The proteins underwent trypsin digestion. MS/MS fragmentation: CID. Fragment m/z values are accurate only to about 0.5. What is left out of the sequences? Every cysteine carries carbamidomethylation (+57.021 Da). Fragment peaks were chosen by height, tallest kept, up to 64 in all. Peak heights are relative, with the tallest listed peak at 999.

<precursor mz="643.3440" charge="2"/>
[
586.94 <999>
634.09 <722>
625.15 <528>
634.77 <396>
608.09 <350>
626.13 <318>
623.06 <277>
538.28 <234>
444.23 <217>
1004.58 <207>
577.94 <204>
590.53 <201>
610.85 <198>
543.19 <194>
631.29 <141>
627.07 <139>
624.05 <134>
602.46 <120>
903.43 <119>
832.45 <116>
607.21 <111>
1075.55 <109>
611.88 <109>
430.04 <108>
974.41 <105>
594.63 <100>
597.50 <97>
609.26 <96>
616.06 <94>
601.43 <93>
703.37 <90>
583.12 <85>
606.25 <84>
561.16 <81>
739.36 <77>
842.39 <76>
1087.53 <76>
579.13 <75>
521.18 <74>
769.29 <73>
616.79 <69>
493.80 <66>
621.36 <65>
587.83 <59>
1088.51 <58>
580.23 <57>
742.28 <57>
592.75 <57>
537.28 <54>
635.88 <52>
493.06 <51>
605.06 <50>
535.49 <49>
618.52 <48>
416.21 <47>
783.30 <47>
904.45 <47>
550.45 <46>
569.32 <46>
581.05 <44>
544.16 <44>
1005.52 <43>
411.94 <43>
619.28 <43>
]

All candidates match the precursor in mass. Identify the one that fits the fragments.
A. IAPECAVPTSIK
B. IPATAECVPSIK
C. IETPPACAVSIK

It is B, IPATAECVPSIK. Matched b and y ions stand at 2 for A, 11 for B and 4 for C.

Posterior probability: 0.99
Peak assignments:
y4 444.23
y10(2+) 538.28
y5 543.19
y5 13C 544.16
y11(2+) 586.94
p-H2O(2+) 634.09
y6 703.37
y7 832.45
b8 842.39
y8 903.43
y8 13C 904.45
y9 1004.58
y9 13C 1005.52
y10 1075.55